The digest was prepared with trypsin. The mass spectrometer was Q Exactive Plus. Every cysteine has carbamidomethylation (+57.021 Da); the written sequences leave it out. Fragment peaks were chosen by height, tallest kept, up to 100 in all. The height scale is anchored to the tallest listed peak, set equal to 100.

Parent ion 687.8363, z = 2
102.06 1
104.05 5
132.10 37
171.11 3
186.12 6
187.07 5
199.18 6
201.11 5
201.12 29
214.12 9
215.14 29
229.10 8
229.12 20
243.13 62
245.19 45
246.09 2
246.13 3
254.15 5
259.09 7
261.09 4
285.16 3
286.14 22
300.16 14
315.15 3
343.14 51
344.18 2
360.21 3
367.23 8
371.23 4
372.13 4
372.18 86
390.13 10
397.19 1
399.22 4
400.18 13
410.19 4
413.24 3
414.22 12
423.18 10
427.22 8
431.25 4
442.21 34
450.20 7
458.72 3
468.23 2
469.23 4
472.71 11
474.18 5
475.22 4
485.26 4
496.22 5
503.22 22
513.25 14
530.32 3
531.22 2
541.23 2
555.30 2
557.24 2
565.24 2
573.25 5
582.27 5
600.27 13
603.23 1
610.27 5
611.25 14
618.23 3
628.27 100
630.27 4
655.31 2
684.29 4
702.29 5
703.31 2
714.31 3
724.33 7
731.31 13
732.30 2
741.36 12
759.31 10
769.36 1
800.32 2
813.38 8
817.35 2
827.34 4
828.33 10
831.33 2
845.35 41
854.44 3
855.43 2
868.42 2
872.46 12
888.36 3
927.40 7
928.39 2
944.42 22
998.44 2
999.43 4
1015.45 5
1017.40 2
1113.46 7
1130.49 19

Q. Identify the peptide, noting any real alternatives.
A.
1) IEEMPMNVADLI | confident

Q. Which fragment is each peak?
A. 102.06 Imm-E, 104.05 Imm-M, 132.10 y(1), 171.11 int VA, 186.12 int NV-CO, 187.07 int AD, 201.11 int MP-CO, 201.12 int DL-CO, 214.12 int NV, 215.14 a(2), 229.10 int MP, 229.12 int DL, 243.13 b(2), 245.19 y(2), 246.09 int MN, 259.09 int EE, 261.09 int EM, 285.16 int NVA, 286.14 int VAD, 300.16 int ADL, 343.14 int PMN, 344.18 a(3), 360.21 y(3), 372.18 b(3), 390.13 int EEM, 399.22 int VADL, 400.18 int NVAD, 413.24 y(4)-H2O, 431.25 y(4), 442.21 int PMNV, 474.18 int MPMN, 475.22 a(4), 503.22 b(4), 513.25 int PMNVA, 530.32 y(5), 600.27 b(5), 628.27 int PMNVAD, 731.31 b(6), 817.35 a(7), 827.34 b(7)-H2O, 828.33 b(7)-NH3, 845.35 b(7), 854.44 y(8)-H2O, 855.43 y(8)-NH3, 872.46 y(8), 927.40 b(8)-NH3, 944.42 b(8), 998.44 b(9)-NH3, 1015.45 b(9), 1113.46 b(10)-NH3, 1130.49 b(10)

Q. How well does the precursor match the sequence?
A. Theoretical m/z = 687.8358, thus error = +0.7 ppm.